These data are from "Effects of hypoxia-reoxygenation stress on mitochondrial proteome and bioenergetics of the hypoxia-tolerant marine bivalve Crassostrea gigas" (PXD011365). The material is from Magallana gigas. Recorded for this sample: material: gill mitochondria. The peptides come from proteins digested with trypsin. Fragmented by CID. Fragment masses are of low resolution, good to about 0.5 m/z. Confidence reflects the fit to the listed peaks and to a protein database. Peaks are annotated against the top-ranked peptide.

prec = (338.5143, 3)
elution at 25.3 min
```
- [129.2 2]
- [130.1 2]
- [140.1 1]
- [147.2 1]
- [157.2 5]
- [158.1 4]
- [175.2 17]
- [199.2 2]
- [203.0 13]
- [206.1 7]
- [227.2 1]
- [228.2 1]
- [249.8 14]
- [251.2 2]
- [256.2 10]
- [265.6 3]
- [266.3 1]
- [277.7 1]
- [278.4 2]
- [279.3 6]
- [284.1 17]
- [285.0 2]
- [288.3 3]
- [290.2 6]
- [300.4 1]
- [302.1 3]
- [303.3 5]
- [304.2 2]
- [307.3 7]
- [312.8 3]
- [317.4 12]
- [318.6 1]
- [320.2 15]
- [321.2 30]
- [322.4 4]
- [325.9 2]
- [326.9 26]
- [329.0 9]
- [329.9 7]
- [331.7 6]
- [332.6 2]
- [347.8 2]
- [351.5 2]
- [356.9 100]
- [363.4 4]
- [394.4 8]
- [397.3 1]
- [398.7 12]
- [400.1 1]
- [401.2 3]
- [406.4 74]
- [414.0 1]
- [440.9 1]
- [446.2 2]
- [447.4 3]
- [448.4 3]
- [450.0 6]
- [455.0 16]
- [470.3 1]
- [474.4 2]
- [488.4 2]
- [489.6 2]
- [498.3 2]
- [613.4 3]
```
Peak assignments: 175.2 is a2, 203.0 is b2, 249.8 is y4^2 or b5-H2O^2, 284.1 is y2 or b3-H2O, 302.1 is b3, 307.3 is y5^2, 356.9 is y6^2, 401.2 is b4, 406.4 is y7^2, 450.0 is y8^2, 498.3 is y4, 613.4 is y5
Possible sequences:
1. DSVVDTIHK (0.99)
Chemical formula: C43H72N12O16; Calculated mass: 1012.5189 Da; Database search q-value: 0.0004; Measured neutral mass: 1012.521 Da; Order not shown by the fragments: T6-K9